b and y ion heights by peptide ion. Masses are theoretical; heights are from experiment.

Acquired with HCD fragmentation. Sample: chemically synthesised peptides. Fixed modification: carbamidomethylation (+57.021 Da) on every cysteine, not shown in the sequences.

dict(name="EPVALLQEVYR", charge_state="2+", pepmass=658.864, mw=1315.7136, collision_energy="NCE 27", ions={
    175.119: (71, "y1"),
    227.103: (38, "b2"),
    326.171: (26, "b3"),
    338.182: (151, "y2"),
    347.680: (11, "y5++"),
    397.208: (61, "b4"),
    404.222: (39, "y6++"),
    437.251: (106, "y3"),
    460.764: (33, "y7++"),
    496.282: (40, "y8++"),
    510.292: (57, "b5"),
    545.816: (20, "y9++"),
    566.293: (244, "y4"),
    594.343: (73, "y10++"),
    623.376: (23, "b6"),
    694.352: (633, "y5"),
    751.435: (8, "b7"),
    807.436: (1000, "y6"),
    880.477: (5, "b8"),
    920.520: (416, "y7"),
    979.546: (4, "b9"),
    991.557: (331, "y8"),
    1090.625: (103, "y9"),
    1142.609: (2, "b10"),
    1187.678: (3, "y10")
})

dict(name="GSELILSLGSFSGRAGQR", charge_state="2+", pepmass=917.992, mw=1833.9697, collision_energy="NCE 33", ions={
    145.061: (102, "b2"),
    175.119: (440, "y1"),
    274.103: (654, "b3"),
    303.178: (27, "y2"),
    360.199: (101, "y3"),
    387.187: (1000, "b4"),
    431.236: (183, "y4"),
    483.249: (45, "y9++"),
    500.271: (357, "b5"),
    511.760: (82, "y10++"),
    568.302: (106, "y11++"),
    611.818: (162, "y12++"),
    613.356: (83, "b6"),
    644.359: (45, "y6"),
    668.360: (202, "y13++"),
    700.388: (69, "b7"),
    724.902: (108, "y14++"),
    731.391: (50, "y7"),
    781.444: (444, "y15++"),
    845.965: (72, "y16++"),
    878.459: (69, "y8"),
    889.481: (54, "y17++"),
    965.491: (47, "y9"),
    1022.513: (226, "y10"),
    1135.597: (117, "y11"),
    1222.629: (240, "y12"),
    1335.713: (194, "y13"),
    1404.748: (50, "b14"),
    1448.797: (52, "y14"),
    1660.865: (96, "b17")
})

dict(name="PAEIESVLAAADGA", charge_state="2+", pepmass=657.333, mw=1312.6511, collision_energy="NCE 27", ions={
    147.076: (882, "y2"),
    262.103: (788, "y3"),
    333.140: (650, "y4"),
    404.178: (520, "y5"),
    411.224: (421, "b4"),
    540.266: (788, "b5"),
    588.299: (596, "y7"),
    839.451: (757, "b8"),
    910.488: (1000, "b9")
})

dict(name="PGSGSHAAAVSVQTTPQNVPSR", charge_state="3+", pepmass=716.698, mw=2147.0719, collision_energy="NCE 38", ions={
    155.081: (66, "b2"),
    175.119: (113, "y1"),
    242.114: (25, "b3"),
    262.117: (55, "b6++"),
    262.151: (21, "y2"),
    297.635: (112, "b7++"),
    299.135: (18, "b4"),
    333.154: (202, "b8++"),
    359.204: (403, "y3"),
    368.672: (272, "b9++"),
    386.167: (25, "b5"),
    399.217: (157, "y7++"),
    418.206: (58, "b10++"),
    449.741: (18, "y8++"),
    458.272: (77, "y4"),
    461.723: (111, "b11++"),
    523.226: (122, "b6"),
    572.315: (188, "y5"),
    575.286: (14, "b13++"),
    594.263: (151, "b7"),
    665.300: (192, "b8"),
    700.374: (122, "y6"),
    736.337: (303, "b9"),
    797.426: (1000, "y7"),
    835.406: (236, "b10"),
    895.445: (11, "b19++"),
    898.474: (163, "y8"),
    922.438: (174, "b11"),
    999.522: (259, "y9"),
    1021.506: (82, "b12"),
    1127.580: (109, "y10"),
    1149.565: (35, "b13"),
    1226.649: (15, "y11"),
    1313.681: (20, "y12")
})

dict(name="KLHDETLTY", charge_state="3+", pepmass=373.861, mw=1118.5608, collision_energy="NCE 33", ions={
    182.081: (1000, "y1"),
    242.186: (42, "b2"),
    247.640: (36, "b4++"),
    283.129: (85, "y2"),
    312.161: (84, "b5++"),
    362.685: (205, "b6++"),
    379.245: (96, "b3"),
    419.227: (33, "b7++"),
    494.272: (117, "b4"),
    623.315: (103, "b5"),
    724.362: (297, "b6"),
    837.446: (65, "b7")
})

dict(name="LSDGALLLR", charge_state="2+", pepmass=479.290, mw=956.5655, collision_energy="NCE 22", ions={
    175.119: (62, "y1"),
    201.123: (619, "b2"),
    257.689: (2, "y4++"),
    288.203: (106, "y2"),
    293.208: (2, "y5++"),
    316.150: (95, "b3"),
    321.719: (2, "y6++"),
    373.172: (35, "b4"),
    379.232: (26, "y7++"),
    401.287: (202, "y3"),
    422.748: (47, "y8++"),
    444.209: (113, "b5"),
    514.371: (316, "y4"),
    557.293: (55, "b6"),
    585.408: (98, "y5"),
    642.430: (300, "y6"),
    670.377: (36, "b7"),
    757.457: (1000, "y7"),
    783.461: (15, "b8"),
    844.489: (583, "y8")
})

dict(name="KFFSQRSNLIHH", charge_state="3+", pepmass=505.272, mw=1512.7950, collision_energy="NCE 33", ions={
    156.077: (1000, "y1"),
    276.171: (12, "b2"),
    293.136: (72, "y2"),
    406.220: (11, "y3"),
    423.239: (8, "b3"),
    441.235: (12, "b7++"),
    498.257: (14, "b8++"),
    502.773: (5, "y8++"),
    546.289: (45, "y9++"),
    554.799: (38, "b9++"),
    611.341: (24, "b10++"),
    619.823: (95, "y10++"),
    633.347: (7, "y5"),
    679.870: (24, "b11++"),
    693.357: (110, "y11++"),
    1091.570: (8, "y9"),
    1108.590: (8, "b9"),
    1221.674: (18, "b10")
})